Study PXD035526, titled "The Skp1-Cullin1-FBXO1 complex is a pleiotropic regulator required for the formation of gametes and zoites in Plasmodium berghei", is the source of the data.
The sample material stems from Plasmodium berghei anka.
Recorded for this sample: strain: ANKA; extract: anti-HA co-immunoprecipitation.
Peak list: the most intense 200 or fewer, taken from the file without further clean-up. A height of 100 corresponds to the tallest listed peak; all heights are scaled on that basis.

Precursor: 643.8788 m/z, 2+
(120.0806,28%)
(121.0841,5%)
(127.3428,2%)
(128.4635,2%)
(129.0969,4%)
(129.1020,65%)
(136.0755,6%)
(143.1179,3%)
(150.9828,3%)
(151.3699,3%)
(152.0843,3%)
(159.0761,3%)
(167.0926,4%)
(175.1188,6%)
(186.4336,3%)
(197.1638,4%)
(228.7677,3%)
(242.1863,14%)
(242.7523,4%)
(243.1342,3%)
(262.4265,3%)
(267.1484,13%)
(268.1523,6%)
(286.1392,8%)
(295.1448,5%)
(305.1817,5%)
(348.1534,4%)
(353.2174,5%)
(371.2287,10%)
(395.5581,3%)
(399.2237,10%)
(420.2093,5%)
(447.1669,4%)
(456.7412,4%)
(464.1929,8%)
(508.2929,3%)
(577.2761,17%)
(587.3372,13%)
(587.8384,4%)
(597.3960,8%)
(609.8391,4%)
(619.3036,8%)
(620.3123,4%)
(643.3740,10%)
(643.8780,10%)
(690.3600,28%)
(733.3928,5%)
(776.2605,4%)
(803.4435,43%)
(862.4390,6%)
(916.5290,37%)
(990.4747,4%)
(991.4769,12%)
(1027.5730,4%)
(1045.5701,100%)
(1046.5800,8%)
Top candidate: IKEIILLC[Carbamidomethyl]ER - very high
Theoretical neutral mass: 1285.7428 Da; Precursor error: +0.2 ppm; Backbone bonds with an ion: 8 of 9; Residues whose order the peaks leave open: C8-E9
Labelled peaks:
mz,ion
175.12,y1
242.19,b2
243.13,EI internal
353.22,b3-18
371.23,b3
447.17,y3-17
464.19,y3
577.28,y4
587.34,y9^2
587.84,y9^2 13C
597.40,b5
643.88,precursor^2
690.36,y5
803.44,y6
916.53,y7
1045.57,y8
1046.58,y8 13C